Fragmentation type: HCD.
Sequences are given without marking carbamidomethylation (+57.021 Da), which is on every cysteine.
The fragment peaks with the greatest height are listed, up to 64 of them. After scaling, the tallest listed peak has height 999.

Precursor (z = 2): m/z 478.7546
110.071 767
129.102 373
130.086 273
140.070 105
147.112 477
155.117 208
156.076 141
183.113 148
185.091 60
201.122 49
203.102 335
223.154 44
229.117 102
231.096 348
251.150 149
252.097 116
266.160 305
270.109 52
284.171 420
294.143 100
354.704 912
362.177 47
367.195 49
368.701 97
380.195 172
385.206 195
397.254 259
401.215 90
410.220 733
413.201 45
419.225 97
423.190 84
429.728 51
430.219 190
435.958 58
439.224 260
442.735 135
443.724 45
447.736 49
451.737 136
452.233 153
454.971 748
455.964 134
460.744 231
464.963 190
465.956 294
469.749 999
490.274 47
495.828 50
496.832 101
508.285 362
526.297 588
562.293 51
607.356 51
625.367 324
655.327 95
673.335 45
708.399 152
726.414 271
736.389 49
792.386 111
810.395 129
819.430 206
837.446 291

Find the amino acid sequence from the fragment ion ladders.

Since the precursor at m/z 478.7546 has charge 2+, its neutral mass is 955.495 Da.

The y ions, taken from the C-terminus, build up from water plus a proton (19.018):
y1 147.112: +128.094 = K
y2 284.171: +137.059 = H
y3 397.254: +113.083 = L/I
y4 526.297: +129.043 = E
y5 625.367: +99.070 = V
y6 726.414: +101.047 = T
Beyond the last y ion, up to the whole peptide (MH+): 230.09 = a mass that would fit E + T

We read the b series from the N-terminus, starting from a proton (1.007):
b2 231.096: +230.089 = a mass that would fit E + T
b ion 673.335: +442.239 = a gap that this step does not resolve
b ion 810.395: +137.060 = H
Between the last b ion and the whole peptide (MH+ - H2O): 128.10 = K

Reading, N- to C-terminus: [gap 230.089]TVELHK (unresolved stretches are given as masses). L stands for leucine or isoleucine, which have the same mass.

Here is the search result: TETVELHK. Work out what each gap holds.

TE weighs 230.090, for the gap of 230.089.
The peptide's calculated mass is 955.497 Da.

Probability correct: 99%
Explained peaks:
y1	147.112
y2	284.171
y3	397.254
y4	526.297
y5	625.367
y6	726.414
b2	231.096
b6	673.335
b7	810.395
y1-H2O	129.102
y1-NH3	130.086
y2-H2O	266.160
y4-H2O	508.285
y5-H2O	607.356
y6-H2O	708.399
y6-H2O++	354.704
y7-H2O	837.446
y7-H2O++	419.225
b4-H2O	413.201
b6-H2O	655.327
b7-H2O	792.386
a2	203.102
parent-H2O++	469.749
internal TV-H2O	183.113
internal TV	201.122
internal LH-CO	223.154
internal VE	229.117
internal LH	251.150
internal ELH	380.195
immonium H	110.071